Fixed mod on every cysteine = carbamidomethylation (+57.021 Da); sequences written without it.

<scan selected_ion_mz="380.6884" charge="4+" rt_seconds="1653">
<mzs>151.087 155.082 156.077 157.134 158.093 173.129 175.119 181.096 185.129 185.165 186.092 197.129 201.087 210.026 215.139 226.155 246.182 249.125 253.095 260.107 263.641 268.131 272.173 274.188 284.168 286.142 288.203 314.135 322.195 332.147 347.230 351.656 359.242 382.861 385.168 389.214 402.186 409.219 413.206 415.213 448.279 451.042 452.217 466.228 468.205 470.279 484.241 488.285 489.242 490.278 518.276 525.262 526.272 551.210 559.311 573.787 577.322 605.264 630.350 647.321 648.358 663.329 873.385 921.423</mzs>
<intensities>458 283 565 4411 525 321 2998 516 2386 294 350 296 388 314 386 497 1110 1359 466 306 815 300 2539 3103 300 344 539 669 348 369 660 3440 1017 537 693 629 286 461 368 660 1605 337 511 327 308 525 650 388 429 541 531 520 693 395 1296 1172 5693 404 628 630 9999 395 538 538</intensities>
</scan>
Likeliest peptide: FEPPKEEHHDVR
Probability: 0.99
Formula: C67H98N20O21 | Theoretical neutral mass: 1518.7215 Da | Precursor mass error: +1.9 ppm | Backbone bonds with an ion: 9 of 11
Peak identities:
158.093	y1-NH3+
175.119	y1+
249.125	a2+
263.641	y4++
274.188	y2+
382.861	y9+++
389.214	y3+
415.213	y10+++
484.241	internal PKEE
525.262	y8++
526.272	y4+
573.787	y9++
663.329	y5+
921.423	y7+
Probably mixed in: VCHAHPTCAEALR, 4+, precursor 381.18. Ions: b2+ 260.107, y2+ 288.203, y3+ 359.242, b4+ 468.205, y4+ 488.285, b5+ 605.264

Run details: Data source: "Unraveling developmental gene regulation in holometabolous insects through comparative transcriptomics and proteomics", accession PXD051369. This sample is of Bombyx mori origin. Sample conditions: material: whole animal; time: pupa, day 3 post-pupation; stage: pupa. The protease here was trypsin. Note that the data were acquired on Orbitrap Exploris 480 with HCD fragmentation.